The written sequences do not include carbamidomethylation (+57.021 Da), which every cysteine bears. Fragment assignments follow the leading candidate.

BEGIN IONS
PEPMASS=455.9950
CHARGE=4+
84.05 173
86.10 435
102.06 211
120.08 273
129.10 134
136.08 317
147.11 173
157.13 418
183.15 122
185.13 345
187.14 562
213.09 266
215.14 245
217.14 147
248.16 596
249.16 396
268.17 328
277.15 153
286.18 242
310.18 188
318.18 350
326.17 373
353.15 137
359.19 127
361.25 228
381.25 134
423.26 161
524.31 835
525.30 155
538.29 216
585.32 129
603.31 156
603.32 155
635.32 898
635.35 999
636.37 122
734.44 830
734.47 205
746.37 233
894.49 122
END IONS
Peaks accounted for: 84.05 imm(Q-NH3), 86.10 imm(L/I), 136.08 imm(Y), 147.11 y1, 157.13 a2, 185.13 b2, 248.16 y2, 268.17 b3-H2O, 286.18 b3, 361.25 y3, 381.25 b4-H2O, 524.31 y4, 734.44 y6, 894.49 y7
Best hit: AITIANQTNCPLYITK
Match confidence: firm, 99%
Mods: only the fixed ones | Formula: C80H133N21O25S | Calculated mass: 1819.9502 Da | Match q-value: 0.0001 | Taxon: Homo sapiens | Order not fixed by the main ion series: A1-I2, I4-N9, P11-L12

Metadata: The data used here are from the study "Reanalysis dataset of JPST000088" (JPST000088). Sample species: Homo sapiens. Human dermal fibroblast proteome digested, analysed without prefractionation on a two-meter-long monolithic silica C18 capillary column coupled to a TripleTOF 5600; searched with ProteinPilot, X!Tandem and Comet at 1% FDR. Digest: trypsin. Spectra were acquired on TripleTOF 5600.